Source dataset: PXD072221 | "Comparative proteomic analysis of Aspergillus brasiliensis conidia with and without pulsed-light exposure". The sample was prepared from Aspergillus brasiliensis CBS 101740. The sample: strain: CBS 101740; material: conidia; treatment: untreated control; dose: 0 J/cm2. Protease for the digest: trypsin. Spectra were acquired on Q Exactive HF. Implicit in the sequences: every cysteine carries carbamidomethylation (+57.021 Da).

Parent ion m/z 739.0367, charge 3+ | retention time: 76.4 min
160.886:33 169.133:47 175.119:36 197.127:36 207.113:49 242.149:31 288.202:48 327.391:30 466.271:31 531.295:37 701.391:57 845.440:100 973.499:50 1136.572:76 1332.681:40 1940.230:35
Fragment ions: 169.133 internal PV-CO, 175.119 y1, 197.127 internal PV, 207.113 a2, 288.202 y2, 531.295 y4, 701.391 y6, 845.440 y8, 973.499 y9, 1136.572 y10, 1332.681 y12
First choice: AYLDSYGIPVYQGSGINELR 0.90
Modifications: none
Theoretical neutral mass: 2214.0957 Da
Precursor error: -3.3 ppm
Intensity explained: 78%
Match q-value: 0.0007
Measured neutral mass: 2214.088 Da